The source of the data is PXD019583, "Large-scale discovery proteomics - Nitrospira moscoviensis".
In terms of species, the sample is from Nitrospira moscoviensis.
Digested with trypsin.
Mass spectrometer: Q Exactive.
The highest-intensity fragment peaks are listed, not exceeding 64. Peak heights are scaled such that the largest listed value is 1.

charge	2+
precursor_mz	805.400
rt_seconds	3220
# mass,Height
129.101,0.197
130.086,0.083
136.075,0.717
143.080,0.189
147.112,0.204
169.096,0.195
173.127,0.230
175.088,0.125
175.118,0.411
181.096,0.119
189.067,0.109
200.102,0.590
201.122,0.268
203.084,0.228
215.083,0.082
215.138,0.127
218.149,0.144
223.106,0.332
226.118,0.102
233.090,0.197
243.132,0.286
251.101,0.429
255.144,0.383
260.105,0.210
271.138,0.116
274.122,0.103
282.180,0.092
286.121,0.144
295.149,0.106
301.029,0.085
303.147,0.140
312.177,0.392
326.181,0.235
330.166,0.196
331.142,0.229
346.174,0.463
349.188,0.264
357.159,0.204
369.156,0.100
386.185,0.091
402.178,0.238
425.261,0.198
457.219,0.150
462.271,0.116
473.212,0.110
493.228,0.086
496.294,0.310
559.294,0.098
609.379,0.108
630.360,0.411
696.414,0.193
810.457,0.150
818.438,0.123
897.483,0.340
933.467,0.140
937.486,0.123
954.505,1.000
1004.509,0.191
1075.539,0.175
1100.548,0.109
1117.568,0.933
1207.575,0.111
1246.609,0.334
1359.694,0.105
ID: YSLEYGSNSLAIHR
ID confidence: 0.99
Modifications: none | Molecular formula: C71H108N20O23 | Calculated monoisotopic mass: 1608.7896 Da | Bond coverage: 12 of 13 | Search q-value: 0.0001 | Measured neutral mass: 1608.785 Da | Residues the ladder does not order: Y1-S2
Identified fragments: 175.12 [y1], 312.18 [y2], 425.26 [y3], 496.29 [y4], 609.38 [y5], 696.41 [y6], 810.46 [y7], 897.48 [y8], 954.51 [y9], 1117.57 [y10], 559.29 [y10²⁺], 1246.61 [y11], 1359.69 [y12], 251.10 [b2], 493.23 [b4], 295.15 [y2-NH3], 937.49 [y9-NH3], 1100.55 [y10-NH3], 233.09 [b2-H2O], 346.17 [b3-H2O], 223.11 [a2], 173.13 [internal SL-CO], 201.12 [internal SL], 215.14 [internal LE-CO], 243.13 [internal LE], 330.17 [internal SLE], 136.08 [imm Y]
Probably co-isolated: AAGMAMAADTSPAIMAK (2+, m/z 804.38): 143.08 [b2], 147.11 [y1], 200.10 [b3], 218.15 [y2], 331.14 [b4], 349.19 [y3], 402.18 [b5], 462.27 [y4], 630.36 [y6], 818.44 [y8], 933.47 [y9], 1004.51 [y10], 1075.54 [y11]